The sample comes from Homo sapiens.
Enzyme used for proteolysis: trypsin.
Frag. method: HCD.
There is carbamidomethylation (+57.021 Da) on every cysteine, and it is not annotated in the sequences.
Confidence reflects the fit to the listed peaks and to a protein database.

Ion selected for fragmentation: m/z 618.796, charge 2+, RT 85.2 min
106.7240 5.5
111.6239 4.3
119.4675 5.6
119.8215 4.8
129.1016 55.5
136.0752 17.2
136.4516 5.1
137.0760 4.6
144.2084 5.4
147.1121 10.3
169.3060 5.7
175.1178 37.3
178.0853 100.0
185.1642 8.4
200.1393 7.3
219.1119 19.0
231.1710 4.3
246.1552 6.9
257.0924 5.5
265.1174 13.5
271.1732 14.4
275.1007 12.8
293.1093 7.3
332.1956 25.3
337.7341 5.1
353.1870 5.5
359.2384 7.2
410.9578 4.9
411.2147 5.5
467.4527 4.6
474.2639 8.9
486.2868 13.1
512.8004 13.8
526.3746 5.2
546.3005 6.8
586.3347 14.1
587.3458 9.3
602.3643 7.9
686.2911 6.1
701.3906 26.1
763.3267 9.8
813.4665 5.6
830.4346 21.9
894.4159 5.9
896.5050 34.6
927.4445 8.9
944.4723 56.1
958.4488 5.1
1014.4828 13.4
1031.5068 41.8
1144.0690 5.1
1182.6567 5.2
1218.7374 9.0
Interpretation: (+42.01)-YSNENLDLAR
Est. probability: 99%
Runners-up: none close
PTMs: acetylation on the N-terminus
Formula: C52H81N15O20
Calculated mass: 1235.5782 Da
From protein: Lon protease homolog, mitochondrial (LONP1, P36776)
Species: Homo sapiens
Measured neutral mass: 1235.577 Da
Fragment annotation:
175.1178: y_1
246.1552: y_2
359.2384: y_3
474.2639: y_4
587.3458: y_5
701.3906: y_6
830.4346: y_7
944.4723: y_8
1031.5068: y_9
293.1093: b_2
763.3267: b_6
927.4445: y_8-NH3
1014.4828: y_9-NH3
275.1007: b_2-H2O
178.0853: a_1
265.1174: a_2
136.0752: imm Y